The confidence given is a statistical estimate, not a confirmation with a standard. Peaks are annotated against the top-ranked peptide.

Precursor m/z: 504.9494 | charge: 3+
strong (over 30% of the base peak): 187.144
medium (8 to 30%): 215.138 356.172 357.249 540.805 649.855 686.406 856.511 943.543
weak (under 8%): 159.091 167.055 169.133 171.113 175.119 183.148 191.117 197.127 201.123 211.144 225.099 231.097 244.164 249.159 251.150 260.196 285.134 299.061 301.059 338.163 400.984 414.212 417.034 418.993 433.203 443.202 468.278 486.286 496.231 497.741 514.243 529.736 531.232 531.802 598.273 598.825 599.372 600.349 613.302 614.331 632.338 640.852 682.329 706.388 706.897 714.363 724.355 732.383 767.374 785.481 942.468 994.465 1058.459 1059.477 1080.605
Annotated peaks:
- 171.113: AV internal
- 183.148: PI-CO internal
- 187.144: a2+
- 197.127: b2-H2O+
- 201.123: SL internal
- 211.144: PI internal
- 215.138: b2+
- 225.099: HS internal
- 260.196: y2+
- 285.134: FH internal
- 356.172: AFH internal
- 357.249: y3+
- 443.202: AFHS internal
- 468.278: y4-H2O+
- 486.286: y4+
- 531.802: y10-H2O++
- 540.805: y10++
- 599.372: y5+
- 614.331: y11++
- 640.852: y12-H2O++
- 649.855: y12++
- 686.406: y6+
- 706.388: y13++
- 785.481: y7+
- 856.511: y8+
- 943.543: y9+
- 1080.605: y10+
Candidate: TIAFHSAVSLEPIK
Probability correct: 99%
PTMs: none
Elemental formula: C70H113N17O20
Mass error: -5.6 ppm
Measured neutral mass: 1511.826 Da

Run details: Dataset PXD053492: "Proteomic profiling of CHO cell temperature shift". The sample was taken from Cricetulus griseus. Sample conditions: strain: CHO-K1 (monoclonal antibody producing); material: cells; medium: SFM-II; treatment: 37 °C (no shift). Protein digestion was performed with trypsin. Spectra were recorded on Orbitrap Eclipse using HCD fragmentation.